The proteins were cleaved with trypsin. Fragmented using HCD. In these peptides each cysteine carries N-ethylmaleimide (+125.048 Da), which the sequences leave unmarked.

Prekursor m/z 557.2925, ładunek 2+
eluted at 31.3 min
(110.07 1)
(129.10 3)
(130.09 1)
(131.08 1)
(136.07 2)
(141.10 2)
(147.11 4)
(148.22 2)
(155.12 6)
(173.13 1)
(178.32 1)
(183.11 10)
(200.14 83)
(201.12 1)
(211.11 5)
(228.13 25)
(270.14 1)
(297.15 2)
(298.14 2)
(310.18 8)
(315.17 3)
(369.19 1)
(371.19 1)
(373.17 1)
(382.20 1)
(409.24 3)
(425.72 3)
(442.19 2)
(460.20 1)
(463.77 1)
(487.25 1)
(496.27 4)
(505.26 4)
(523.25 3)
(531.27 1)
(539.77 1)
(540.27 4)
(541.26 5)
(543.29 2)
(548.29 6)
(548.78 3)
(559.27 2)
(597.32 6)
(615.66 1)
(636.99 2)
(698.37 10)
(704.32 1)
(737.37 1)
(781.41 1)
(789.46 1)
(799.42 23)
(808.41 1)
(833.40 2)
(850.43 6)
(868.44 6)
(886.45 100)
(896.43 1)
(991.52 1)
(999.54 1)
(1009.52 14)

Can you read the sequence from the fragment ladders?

Charge 2+ and m/z 557.2925 put the neutral mass of the precursor at 1112.570 Da.

Beginning at water plus a proton (19.018), read the y ions from the C-terminus:
y1 147.11: +128.09 = K
y2 310.18: +163.07 = Y
y3 409.24: +99.06 = V
y4 496.27: +87.03 = S
y5 597.32: +101.05 = T
y6 698.37: +101.05 = T
y7 799.42: +101.05 = T
y8 886.45: +87.03 = S
y9 999.54: +113.09 = L/I
The last y ion falls 114.04 short of MH+, which corresponds to N

From the N-terminus, the b series, with one proton (1.007) as its origin:
b2 228.13: +227.12 = perhaps A + R, or L/I + N, or Q + V (order unknown)
b3 315.17: +87.04 = S

The peptide matched here is NLSTTTSVYK; its mass is calculated as 1112.571 Da. Telling L from I takes more than these masses.

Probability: 0.99
Ion assignments: 886.45 is y8 | 200.14 is a2 | 228.13 is b2 | 799.42 is y7 | 183.11 is internal-LS-H2O | 698.37 is y6 | 310.18 is y2 | 548.29 is precursor-H2O 2+ | 868.44 is y8-H2O | 597.32 is y5 | 211.11 is b2-NH3 | 496.27 is y4 | 147.11 is y1 | 315.17 is b3 | 548.78 is precursor-NH3 2+ | 129.10 is y1-H2O | 409.24 is y3 | 297.15 is b3-H2O | 136.07 is immonium Y | 298.14 is b3-NH3 | 130.09 is y1-NH3 | 999.54 is y9 | 781.41 is y7-H2O | 173.13 is internal-LS-CO | 201.12 is internal-LS